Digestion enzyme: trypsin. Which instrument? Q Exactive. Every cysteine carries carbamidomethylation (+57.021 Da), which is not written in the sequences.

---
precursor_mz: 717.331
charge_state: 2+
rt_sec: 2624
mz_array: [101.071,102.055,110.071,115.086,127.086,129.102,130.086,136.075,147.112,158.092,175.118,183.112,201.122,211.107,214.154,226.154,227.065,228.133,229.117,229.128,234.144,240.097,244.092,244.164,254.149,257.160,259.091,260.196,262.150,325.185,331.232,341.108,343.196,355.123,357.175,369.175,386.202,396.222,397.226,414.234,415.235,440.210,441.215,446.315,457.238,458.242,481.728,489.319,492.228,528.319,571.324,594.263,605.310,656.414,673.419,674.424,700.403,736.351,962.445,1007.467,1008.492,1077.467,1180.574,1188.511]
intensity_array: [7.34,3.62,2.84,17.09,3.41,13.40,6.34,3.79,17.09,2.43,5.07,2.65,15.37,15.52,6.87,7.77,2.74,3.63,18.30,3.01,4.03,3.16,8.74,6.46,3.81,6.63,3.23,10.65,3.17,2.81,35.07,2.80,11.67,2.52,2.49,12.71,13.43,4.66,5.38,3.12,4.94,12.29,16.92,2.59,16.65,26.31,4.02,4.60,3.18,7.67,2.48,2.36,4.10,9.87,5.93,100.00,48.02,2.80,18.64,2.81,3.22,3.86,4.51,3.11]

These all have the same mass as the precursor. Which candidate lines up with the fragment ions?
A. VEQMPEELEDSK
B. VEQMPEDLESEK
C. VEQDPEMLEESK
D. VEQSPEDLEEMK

C. The matched b and y ions number 5 for A, 6 for B, 10 for C and 4 for D.

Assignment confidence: 90%
What each peak is:
mz,ion
101.071,immonium Q
102.055,immonium E
129.102,y1-H2O
130.086,y1-NH3
147.112,y1
201.122,a2
211.107,b2-H2O
229.117,b2
234.144,y2
357.175,b3
481.728,y8^2+
492.228,y4
594.263,y10-H2O^2+
605.310,y5
736.351,y6
962.445,y8
1077.467,y9
1188.511,y10-NH3